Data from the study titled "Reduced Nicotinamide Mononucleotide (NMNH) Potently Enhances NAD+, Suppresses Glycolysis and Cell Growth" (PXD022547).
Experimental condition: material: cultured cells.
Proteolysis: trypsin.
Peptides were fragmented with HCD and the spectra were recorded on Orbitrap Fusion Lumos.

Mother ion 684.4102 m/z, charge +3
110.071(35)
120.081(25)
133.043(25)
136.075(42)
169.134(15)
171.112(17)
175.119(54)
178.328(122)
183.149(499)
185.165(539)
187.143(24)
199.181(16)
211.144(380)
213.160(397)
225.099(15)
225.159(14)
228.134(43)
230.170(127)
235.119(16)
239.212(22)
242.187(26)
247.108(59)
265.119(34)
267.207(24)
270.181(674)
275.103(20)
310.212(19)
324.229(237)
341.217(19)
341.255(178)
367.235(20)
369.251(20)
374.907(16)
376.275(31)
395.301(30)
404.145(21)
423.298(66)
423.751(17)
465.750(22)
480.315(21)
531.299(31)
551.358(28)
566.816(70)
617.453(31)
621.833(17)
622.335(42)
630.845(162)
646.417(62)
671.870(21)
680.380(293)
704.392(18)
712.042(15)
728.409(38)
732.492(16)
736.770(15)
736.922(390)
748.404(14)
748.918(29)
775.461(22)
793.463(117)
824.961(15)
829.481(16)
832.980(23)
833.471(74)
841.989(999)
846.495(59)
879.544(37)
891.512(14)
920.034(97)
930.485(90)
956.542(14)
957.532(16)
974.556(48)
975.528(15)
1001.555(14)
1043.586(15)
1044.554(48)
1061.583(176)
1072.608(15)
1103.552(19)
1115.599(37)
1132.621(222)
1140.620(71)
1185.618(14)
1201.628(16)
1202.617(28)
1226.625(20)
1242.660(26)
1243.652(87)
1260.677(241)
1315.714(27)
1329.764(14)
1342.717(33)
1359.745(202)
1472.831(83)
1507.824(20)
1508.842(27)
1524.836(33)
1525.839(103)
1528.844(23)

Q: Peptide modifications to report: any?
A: Yes, namely a TMT 6/10/11-plex tag on K15.

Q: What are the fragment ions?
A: 175.119: y1, 646.417: y3, 775.461: y4, 846.495: y5, 423.751: y5 2+, 974.556: y6, 1061.583: y7, 531.299: y7 2+, 1132.621: y8, 566.816: y8 2+, 1260.677: y9, 630.845: y9 2+, 1359.745: y10, 680.380: y10 2+, 1472.831: y11, 736.922: y11 2+, 793.463: y12 2+, 841.989: y13 2+, 891.512: y14 2+, 920.034: y15 2+, 213.160: b2, 270.181: b3, 369.251: b4, 829.481: y5-NH3, 956.542: y6-H2O, 957.532: y6-NH3, 1043.586: y7-H2O, 1044.554: y7-NH3, 1115.599: y8-NH3, 1242.660: y9-H2O, 1243.652: y9-NH3, 621.833: y9-H2O 2+, 622.335: y9-NH3 2+, 1342.717: y10-NH3, 671.870: y10-NH3 2+, 728.409: y11-NH3 2+, 832.980: y13-H2O 2+, 833.471: y13-NH3 2+, 185.165: a2, 242.187: a3, 341.255: a4, 171.112: LG internal, 183.149: PI-CO internal, 211.144: PI internal, 228.134: VQ internal, 310.212: VPI internal, 324.229: PII internal, 341.217: IVQ internal, 367.235: LGVP internal, 423.298: VPII internal, 230.170: intact tag

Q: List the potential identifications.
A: VLGVPIIVQASQAEK(+229.16)NR, probability 0.99

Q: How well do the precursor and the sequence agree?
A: m/z (calc) = 684.4107; error = -0.7 ppm.